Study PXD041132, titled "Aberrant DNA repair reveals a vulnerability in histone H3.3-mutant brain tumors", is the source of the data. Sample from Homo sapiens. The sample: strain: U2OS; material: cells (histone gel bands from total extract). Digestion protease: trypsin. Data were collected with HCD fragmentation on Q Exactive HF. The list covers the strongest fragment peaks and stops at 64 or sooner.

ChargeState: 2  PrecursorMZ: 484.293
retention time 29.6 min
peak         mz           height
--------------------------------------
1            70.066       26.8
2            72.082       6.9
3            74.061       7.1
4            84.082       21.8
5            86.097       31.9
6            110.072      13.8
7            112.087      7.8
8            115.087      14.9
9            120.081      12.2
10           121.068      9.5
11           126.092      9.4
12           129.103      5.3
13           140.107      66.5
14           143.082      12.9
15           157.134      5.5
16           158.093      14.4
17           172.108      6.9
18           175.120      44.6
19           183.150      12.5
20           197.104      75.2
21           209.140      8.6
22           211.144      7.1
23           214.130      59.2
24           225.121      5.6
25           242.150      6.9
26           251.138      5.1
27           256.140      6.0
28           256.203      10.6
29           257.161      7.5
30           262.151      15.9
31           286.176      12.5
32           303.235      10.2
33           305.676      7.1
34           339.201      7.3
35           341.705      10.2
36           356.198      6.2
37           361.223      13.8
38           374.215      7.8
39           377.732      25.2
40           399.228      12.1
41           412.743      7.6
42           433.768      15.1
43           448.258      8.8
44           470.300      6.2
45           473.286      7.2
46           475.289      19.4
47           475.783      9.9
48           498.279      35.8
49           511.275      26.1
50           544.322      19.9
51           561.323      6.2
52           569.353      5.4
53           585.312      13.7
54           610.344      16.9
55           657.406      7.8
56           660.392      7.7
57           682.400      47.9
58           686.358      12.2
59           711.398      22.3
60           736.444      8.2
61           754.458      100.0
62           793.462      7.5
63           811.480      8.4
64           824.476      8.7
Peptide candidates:
  GRPIAGK(prop)GR 90%
Modifications: propionylation on K7
Bonds covered: 6 of 8
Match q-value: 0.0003
Neutral mass: 966.571 Da
Residues whose order the peaks leave open: G1-R2, G6-K7
Annotation: {"y1 +R": 175.120, "y4 +GK(prop)G": 473.286, "y5 +A": 544.322, "y6 +I": 657.406, "y7 +P": 754.458, "y7 2+": 377.732, "b2 +GR": 214.130, "b7": 736.444, "b8 +G": 793.462, "y1-NH3": 158.093, "b2-NH3": 197.104, "prec-H2O 2+": 475.289, "prec-NH3 2+": 475.783, "int PI-CO": 183.150, "int PI": 211.144, "int GK(prop)": 242.150, "int PIAG": 339.201, "immonium P": 70.066, "immonium L/I": 86.097, "immonium R-NH3": 112.087}